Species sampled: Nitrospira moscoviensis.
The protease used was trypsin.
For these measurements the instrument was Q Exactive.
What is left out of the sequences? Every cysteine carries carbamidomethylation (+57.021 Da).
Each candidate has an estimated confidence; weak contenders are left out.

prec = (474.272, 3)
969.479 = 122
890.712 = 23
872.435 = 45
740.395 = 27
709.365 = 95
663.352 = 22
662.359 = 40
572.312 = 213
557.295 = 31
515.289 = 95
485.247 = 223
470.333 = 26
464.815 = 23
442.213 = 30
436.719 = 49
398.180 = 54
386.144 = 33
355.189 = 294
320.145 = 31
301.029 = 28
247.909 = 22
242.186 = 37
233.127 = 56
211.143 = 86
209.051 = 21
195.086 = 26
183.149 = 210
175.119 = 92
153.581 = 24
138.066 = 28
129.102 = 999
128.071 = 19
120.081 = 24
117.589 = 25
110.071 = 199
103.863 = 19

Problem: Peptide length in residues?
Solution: It has 13 residues.

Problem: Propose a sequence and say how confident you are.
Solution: LKPLPYHGPSVGR - 0.99

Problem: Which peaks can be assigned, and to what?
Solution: 355.189 = y7++ | 485.247 = y9++ | 572.312 = y6 | 183.149 = PL-CO internal | 110.071 = Imm-H | 969.479 = y9 | 515.289 = y5 | 709.365 = y7 | 175.119 = y1 | 211.143 = PL internal | 398.180 = PYH internal | 436.719 = y8++ | 872.435 = y8 | 242.186 = b2 | 195.086 = HG internal

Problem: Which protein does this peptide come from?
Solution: Antitoxin (NITMOv2_3282, A0A0K2GFD6), residues 73 to 85.

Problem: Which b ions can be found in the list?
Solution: b2.